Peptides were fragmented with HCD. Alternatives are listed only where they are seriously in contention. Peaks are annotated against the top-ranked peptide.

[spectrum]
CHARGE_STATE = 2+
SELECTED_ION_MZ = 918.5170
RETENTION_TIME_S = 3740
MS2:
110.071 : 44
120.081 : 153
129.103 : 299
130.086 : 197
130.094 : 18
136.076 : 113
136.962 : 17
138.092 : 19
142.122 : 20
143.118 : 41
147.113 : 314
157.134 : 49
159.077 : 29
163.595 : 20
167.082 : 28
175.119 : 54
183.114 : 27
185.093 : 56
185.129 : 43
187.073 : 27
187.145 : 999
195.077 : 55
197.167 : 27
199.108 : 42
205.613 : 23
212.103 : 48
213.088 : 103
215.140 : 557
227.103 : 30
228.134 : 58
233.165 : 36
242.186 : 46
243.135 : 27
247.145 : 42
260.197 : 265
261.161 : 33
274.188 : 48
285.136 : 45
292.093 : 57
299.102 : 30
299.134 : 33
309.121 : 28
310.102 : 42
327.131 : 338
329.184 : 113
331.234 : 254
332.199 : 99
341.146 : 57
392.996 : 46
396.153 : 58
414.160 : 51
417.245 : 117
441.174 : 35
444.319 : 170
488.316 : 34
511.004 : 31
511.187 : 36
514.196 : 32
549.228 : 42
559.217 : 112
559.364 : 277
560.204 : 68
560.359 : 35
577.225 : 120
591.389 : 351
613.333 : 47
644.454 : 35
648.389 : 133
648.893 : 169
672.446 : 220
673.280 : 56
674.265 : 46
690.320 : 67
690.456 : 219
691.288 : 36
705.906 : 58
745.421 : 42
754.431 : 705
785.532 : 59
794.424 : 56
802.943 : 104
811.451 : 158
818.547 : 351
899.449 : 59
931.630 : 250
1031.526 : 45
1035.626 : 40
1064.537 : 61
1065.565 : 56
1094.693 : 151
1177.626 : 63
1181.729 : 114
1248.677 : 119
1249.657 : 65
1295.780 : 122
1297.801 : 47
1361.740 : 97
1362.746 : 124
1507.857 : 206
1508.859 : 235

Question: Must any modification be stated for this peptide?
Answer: No, nothing to report.

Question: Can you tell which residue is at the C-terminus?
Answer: The residue is lysine (K).

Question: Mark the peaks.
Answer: 147.113 y1 +K | 260.197 y2 +L | 331.234 y3 +A | 444.319 y4 +L | 591.389 y5 +F | 690.456 y6 +V | 818.547 y7 +K | 931.630 y8 +I | 1094.693 y9 +Y | 1181.729 y10 +S | 1295.780 y11 +N | 648.389 y11 2+ | 705.906 y12 2+ +D | 1507.857 y13 +P | 754.431 y13 2+ | 811.451 y14 2+ +N | 215.140 b2 +TL | 329.184 b3 +N | 129.103 y1-H2O | 130.086 y1-NH3 | 242.186 y2-H2O | 745.421 y13-H2O 2+ | 802.943 y14-NH3 2+ | 187.145 a2 | 157.134 internal LA-CO | 185.093 internal PD-CO | 185.129 internal LA | 212.103 internal NP | 213.088 internal PD | 228.134 internal LN | 233.165 internal FL-CO | 247.145 internal VF | 261.161 internal FL | 327.131 internal NPD | 332.199 internal FLA | 414.160 internal PDNS | 441.174 internal NPDN | 577.225 internal PDNSY | 120.081 immonium F | 136.076 immonium Y | 648.893 y11 2+ 13C | 1508.859 y13 13C

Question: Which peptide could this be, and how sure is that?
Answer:
1) TLNPDNSYIKVFLALK [99%]

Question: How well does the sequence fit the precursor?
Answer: The deviation from the calculated m/z of 918.5169 is +0.1 ppm.

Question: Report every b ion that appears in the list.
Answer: b2 and b3.

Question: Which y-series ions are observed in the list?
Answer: y1, y2, y3, y4, y5, y6, y7, y8, y9, y10, y11, y12, y13 and y14.

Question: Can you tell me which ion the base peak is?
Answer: The signal at m/z 187.145 is annotated a2: the first 2 residues (TL), charge 1+, minus CO.